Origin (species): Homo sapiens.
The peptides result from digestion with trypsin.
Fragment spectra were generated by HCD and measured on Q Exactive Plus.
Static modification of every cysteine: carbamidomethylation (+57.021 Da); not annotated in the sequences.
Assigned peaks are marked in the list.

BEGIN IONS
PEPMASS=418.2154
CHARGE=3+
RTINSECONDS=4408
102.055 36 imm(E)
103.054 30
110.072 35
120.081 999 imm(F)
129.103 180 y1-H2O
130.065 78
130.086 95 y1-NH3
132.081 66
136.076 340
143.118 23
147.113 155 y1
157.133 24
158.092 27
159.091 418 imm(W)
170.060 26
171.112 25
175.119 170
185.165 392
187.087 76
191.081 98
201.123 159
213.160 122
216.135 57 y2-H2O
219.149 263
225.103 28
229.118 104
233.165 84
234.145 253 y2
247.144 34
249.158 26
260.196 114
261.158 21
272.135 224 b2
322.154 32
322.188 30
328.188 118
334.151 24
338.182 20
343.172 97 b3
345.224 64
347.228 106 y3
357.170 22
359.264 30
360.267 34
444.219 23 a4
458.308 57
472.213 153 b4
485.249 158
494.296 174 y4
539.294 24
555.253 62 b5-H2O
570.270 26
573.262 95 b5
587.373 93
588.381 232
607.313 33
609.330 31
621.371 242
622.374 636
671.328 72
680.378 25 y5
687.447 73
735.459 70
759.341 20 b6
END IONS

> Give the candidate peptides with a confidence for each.
#1 RDAETWFLSK | firm, 99%

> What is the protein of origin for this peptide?
Keratin, type I cytoskeletal 16 (KRT16, P08779), residues 302 to 311.

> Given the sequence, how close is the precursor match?
A theoretical m/z of 418.2155 puts the error at -0.3 ppm.

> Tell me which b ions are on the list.
b2, b3, b4, b5 and b6.

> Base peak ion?
Peak m/z 120.081 -> imm(F): the immonium ion of phenylalanine.